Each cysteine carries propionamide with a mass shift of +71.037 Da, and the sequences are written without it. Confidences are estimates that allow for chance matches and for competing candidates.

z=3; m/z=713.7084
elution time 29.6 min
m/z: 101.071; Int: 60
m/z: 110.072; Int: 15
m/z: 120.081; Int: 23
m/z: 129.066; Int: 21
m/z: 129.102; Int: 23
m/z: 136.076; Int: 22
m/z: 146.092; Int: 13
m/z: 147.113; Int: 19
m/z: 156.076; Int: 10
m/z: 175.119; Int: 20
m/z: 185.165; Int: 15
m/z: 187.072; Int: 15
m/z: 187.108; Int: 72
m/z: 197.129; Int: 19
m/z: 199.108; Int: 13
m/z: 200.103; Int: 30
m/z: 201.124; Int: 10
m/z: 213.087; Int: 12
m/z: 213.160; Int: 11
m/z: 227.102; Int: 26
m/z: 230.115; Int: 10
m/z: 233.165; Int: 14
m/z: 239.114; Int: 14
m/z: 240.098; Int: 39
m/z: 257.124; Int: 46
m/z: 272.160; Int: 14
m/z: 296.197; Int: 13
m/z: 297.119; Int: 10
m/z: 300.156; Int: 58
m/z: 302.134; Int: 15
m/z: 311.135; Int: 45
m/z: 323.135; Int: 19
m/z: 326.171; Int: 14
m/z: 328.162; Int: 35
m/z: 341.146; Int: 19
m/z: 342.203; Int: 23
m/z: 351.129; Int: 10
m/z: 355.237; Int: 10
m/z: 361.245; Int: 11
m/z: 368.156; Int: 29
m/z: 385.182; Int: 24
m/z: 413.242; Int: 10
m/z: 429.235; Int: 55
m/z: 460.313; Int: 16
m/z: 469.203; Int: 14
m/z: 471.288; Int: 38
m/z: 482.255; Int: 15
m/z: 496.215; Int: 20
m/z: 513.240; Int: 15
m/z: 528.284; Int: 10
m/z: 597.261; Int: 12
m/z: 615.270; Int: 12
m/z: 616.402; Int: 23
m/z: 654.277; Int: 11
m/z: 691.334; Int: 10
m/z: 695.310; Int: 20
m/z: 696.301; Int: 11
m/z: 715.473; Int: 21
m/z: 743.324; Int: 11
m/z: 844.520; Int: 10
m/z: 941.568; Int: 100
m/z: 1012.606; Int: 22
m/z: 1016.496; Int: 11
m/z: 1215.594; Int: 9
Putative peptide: ETQQQGAQQQAPEVGVVTLK
Certainty: 99%
Mods: none | Chemical formula: C90H151N27O33 | Calculated monoisotopic mass: 2138.0968 Da | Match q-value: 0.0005 | Precursor neutral mass: 2138.103 Da
Peak assignments:
* 147.113 = y1 +K
* 361.245 = y3 +TL
* 460.313 = y4 +V
* 616.402 = y6 +GV
* 715.473 = y7 +V
* 844.520 = y8 +E
* 941.568 = y9 +P
* 471.288 = y9^2
* 1012.606 = y10 +A
* 615.270 = b5
* 129.102 = y1-18
* 213.087 = b2-18
* 341.146 = b3-18
* 469.203 = b4-18
* 597.261 = b5-18
* 257.124 = internal QGA
* 326.171 = internal PEV
* 328.162 = internal AQQ
* 355.237 = internal VGVV
* 385.182 = internal QQQ
* 101.071 = immonium Q

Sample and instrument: Digestion was done with trypsin. Measured on Q Exactive.